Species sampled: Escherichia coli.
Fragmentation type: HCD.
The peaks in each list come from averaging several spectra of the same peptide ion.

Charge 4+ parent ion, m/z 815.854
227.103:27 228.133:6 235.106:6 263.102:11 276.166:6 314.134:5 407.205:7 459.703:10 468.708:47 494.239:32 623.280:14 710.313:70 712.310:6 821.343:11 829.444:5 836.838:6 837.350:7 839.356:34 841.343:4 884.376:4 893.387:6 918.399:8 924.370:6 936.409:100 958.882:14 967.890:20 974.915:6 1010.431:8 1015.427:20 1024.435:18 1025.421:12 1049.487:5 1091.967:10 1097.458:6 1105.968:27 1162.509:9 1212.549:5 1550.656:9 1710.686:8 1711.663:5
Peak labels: 276.166 -> y2; 407.205 -> y3; 494.239 -> y4; 623.280 -> y5; 710.313 -> y6; 839.356 -> y7; 936.409 -> y8; 468.708 -> y8²⁺; 1049.487 -> y9; 1212.549 -> y10; 263.102 -> b2; 1711.663 -> b13; 821.343 -> y7-H2O; 918.399 -> y8-H2O; 459.703 -> y8-H2O²⁺; 1097.458 -> b17-H2O²⁺; 235.106 -> a2; 227.103 -> int(PE); 314.134 -> int(PES)
Shortlist:
1. FDFPDRDDEN[Deamidated]WLC[Carbamidomethyl]HSLYLPESESMTR (prob. 0.90)
Chemical formula: C142H202N36O49S2
Monoisotopic mass: 3259.3863 Da
Intensity explained: 66%
Protein match: Succinate dehydrogenase flavoprotein subunit (sdhA, P0AC41)
Position in protein: 543-568